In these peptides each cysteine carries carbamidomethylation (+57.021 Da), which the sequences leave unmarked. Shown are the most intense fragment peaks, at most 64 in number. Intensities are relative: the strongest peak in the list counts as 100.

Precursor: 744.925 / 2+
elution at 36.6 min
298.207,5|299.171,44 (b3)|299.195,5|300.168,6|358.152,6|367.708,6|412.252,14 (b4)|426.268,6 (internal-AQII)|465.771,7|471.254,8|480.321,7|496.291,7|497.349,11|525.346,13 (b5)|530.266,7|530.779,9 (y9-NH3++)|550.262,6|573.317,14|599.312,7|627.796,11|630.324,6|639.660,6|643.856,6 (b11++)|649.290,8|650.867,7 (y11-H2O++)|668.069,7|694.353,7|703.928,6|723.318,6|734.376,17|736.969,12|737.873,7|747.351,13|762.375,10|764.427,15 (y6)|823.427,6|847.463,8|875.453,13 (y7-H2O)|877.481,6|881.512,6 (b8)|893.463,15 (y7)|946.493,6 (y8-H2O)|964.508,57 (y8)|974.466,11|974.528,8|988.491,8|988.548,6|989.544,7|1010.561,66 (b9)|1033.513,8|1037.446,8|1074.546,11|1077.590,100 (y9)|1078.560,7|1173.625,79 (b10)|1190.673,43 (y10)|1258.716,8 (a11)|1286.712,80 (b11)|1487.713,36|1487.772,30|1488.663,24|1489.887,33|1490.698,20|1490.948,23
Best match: VAQIIAEREYLIA
Confidence in the match: very high
Modified residues: none
Explained intensity: 55%
Bonds covered: 9 of 12
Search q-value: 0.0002
Measured neutral mass: 1487.835 Da

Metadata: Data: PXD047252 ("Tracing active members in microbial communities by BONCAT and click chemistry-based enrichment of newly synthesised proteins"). The study covers Saccharomyces cerevisiae and Escherichia coli str. K-12 substr. W3110. Experimental condition: extract: newly synthesised protein eluate (amino acid-blocked streptavidin beads). Digestion protease: trypsin. The instrument used was Bruker Daltonics timsTOF series.